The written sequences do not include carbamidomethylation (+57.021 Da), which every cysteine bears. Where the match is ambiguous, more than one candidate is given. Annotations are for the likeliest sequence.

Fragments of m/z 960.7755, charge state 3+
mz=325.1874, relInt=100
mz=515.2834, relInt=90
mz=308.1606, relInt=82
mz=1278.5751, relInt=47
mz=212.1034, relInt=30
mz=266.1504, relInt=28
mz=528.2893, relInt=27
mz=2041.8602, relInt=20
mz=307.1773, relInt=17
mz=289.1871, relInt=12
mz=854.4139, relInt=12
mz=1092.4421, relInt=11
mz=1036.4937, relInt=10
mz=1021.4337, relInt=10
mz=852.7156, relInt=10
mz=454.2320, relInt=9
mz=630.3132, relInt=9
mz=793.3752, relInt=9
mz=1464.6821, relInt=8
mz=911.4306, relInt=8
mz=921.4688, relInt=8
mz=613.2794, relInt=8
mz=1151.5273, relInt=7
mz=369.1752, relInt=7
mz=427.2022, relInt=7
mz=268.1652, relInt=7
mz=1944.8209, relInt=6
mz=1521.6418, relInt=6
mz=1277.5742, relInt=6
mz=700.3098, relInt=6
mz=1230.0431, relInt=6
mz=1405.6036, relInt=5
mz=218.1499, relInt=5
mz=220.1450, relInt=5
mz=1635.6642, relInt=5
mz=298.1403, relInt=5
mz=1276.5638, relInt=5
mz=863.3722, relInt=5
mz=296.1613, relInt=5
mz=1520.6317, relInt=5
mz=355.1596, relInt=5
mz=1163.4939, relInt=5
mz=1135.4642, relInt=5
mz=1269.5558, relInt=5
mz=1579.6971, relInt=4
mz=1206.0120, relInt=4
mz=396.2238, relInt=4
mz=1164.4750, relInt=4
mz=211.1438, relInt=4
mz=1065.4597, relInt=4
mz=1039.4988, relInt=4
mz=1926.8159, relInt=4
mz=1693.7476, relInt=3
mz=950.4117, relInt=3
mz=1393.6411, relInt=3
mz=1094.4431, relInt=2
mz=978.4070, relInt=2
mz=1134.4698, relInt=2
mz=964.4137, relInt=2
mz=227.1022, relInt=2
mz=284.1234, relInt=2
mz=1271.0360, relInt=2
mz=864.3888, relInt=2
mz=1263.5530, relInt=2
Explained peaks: 218.1499 [y2 +AK], 289.1871 [y3 +A], 515.2834 [y5 +PE], 630.3132 [y6 +D], 793.3752 [y7 +Y], 921.4688 [y8 +K], 1036.4937 [y9 +D], 1151.5273 [y10 +D], 1393.6411 [y12 +IE], 1464.6821 [y13 +A], 1579.6971 [y14 +D], 1693.7476 [y15 +N], 1065.4597 [y18++ +WSY], 1230.0431 [y21++ +PTM], 1278.5751 [y22++ +P], 852.7156 [y22+++], 212.1034 [b2 +NP], 325.1874 [b3 +I], 613.2794 [y6-NH3], 1263.5530 [y11-NH3], 1926.8159 [y17-NH3], 1269.5558 [y22-H2O++], 307.1773 [b3-H2O], 308.1606 [b3-NH3], 211.1438 [PI internal], 227.1022 [PE internal], 296.1613 [PPT internal], 298.1403 [PEA internal], 369.1752 [PEAA internal], 427.2022 [PPTM internal], 700.3098 [PPTMWS internal]
Shortlist:
  NPIPPTMWSYNDAIEDDKYDPEAAK - almost certain
Modifications: none
Molecular formula: C128H186N30O44S
Theoretical neutral mass: 2879.2960 Da
Mass error: +3.0 ppm
Bond coverage: 16 of 24
From protein: Extracellular solute-binding protein, family 5 (Pden_1671, A1B2M4)
Residues: 337-361
Residues the ladder does not order: N1-P2, P5-M7, W8-Y10, I14-E15, P21-E22, A24-K25

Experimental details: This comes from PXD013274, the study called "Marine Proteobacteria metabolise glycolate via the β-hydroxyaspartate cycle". Sample species: Paracoccus denitrificans PD1222. Protein digestion was performed with trypsin. Data were collected on Q Exactive.